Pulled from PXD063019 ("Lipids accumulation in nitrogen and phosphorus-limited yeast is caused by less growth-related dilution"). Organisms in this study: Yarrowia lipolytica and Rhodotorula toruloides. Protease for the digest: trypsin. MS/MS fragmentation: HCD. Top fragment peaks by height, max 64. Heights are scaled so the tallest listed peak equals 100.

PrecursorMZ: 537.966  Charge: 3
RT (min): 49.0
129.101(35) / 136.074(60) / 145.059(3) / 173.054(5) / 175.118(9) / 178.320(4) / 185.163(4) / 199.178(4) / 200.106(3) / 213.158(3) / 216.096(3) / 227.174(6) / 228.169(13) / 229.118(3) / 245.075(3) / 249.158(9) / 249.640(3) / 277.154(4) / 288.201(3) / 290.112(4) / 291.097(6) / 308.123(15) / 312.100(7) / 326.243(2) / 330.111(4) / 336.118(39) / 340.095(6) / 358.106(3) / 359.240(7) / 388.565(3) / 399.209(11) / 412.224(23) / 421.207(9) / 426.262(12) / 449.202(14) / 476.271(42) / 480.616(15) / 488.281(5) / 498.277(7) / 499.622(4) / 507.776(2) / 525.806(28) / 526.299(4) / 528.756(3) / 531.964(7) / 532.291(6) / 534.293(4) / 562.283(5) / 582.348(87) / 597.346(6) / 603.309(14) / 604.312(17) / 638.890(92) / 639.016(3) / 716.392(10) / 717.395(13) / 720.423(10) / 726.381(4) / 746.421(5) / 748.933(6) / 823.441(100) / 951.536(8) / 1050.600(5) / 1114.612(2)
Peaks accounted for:
823.441: y7
638.890: y11++
582.348: y10++
136.074: Y immonium
476.271: y8++
336.118: b3
525.806: y9++
412.224: y7++
308.123: a3
480.616: y12+++
449.202: b4
228.169: int VK
426.262: y11+++
399.209: y3
720.423: y12++
421.207: a4
175.118: y1
249.158: int YI-CO
951.536: y8
498.277: y4
531.964: prec-H2O+++
532.291: prec-NH3+++
597.346: y5
748.933: y13++
227.174: int II
173.054: b2
1050.600: y9
562.283: b5
726.381: y6
534.293: a5
277.154: int YI
185.163: int IV-CO
199.178: int II-CO
499.622: y13+++
145.059: a2
213.158: int IV
229.118: int EV
200.106: y3++
249.640: y4++
1114.612: b10
326.243: int IIV
Interpretation: DGYIIVKPEVVHSR (almost certain, 99%)
Mods: none; Molecular formula: C73H118N20O21; Monoisotopic mass: 1610.8780 Da; Bonds covered: 12 of 13; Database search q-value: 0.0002; Order taken from the database: H12-S13